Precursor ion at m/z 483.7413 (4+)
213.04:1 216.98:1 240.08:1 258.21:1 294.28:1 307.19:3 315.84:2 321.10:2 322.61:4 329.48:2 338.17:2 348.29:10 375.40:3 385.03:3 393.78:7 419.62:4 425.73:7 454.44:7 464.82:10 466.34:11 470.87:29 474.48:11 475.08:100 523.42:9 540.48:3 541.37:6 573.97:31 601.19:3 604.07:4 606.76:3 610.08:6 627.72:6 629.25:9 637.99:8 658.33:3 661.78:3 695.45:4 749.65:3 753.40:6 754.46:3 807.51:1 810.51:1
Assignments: 523.42 y9(2+); 573.97 y10(2+) +T; 637.99 y11(2+) +Q; 658.33 b6; 393.78 b7(2+) +Q; 470.87 b9-H2O(2+); 629.25 y11-H2O(2+) or y11-NH3(2+)
Match: NDHYGAQTALNLEETKK
Probability: 90%
Molecular formula: C82H130N24O30 | Monoisotopic mass: 1930.9385 Da | Precursor mass error: -1.2 ppm | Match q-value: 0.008 | Organism: Staphylococcus aureus | Precursor neutral mass: 1930.936 Da | Order not fixed by the main ion series: N1-A6, A9-K17

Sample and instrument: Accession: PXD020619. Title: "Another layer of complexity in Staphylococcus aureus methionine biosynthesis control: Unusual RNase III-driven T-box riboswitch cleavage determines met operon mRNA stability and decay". In terms of species, the sample is from Staphylococcus aureus subsp. aureus str. Newman. Sample conditions: strain: Newman; material: cells; medium: chemically defined medium without methionine; treatment: methionine addition after methionine deprivation; dose: 10 mM methionine. Digestion: trypsin. Low-resolution MS/MS; allow 0.5 m/z on fragment masses.